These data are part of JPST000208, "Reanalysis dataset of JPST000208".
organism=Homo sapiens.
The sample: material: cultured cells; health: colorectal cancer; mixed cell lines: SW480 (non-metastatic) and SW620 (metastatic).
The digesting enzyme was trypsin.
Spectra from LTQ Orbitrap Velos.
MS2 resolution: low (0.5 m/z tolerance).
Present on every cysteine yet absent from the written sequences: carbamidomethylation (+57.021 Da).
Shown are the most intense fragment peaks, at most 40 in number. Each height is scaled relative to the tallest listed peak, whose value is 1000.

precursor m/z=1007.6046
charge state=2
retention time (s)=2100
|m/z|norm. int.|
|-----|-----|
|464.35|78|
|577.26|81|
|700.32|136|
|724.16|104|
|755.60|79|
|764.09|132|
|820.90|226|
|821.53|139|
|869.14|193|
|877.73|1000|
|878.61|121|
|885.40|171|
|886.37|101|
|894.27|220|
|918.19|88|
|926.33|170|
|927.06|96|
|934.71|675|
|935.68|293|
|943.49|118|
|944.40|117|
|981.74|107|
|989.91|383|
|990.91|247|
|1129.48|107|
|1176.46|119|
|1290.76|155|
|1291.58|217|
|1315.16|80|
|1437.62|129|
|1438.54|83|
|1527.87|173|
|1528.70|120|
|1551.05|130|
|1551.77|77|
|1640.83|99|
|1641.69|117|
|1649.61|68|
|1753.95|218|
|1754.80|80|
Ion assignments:
877.73  b_15^2
934.71  b_16^2
820.90  b_14^2
894.27  y_15^2
1753.95  b_15
1527.87  b_13
885.40  y_8
1290.76  y_11
700.32  y_6
1551.05  y_13
1437.62  y_12
1528.70  b_13 isotope
1176.46  y_10
943.49  y_16^2
1641.69  b_14 isotope
1129.48  b_9
724.16  b_6
886.37  y_8 isotope
1640.83  b_14
1438.54  y_12 isotope
577.26  b_5
1754.80  b_15 isotope
755.60  b_13-H2O^2
464.35  b_4
1649.61  y_14
Peptide call: KVHVIFNYKGKNVLINK [99%]
Calculated mass: 2013.1888 Da; Precursor mass error: +2.9 ppm; Matched intensity: 65%; Backbone bonds with an ion: 13 of 16; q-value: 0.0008; Stretches of unproven order: Y8-K9, G10-K11, N12-V13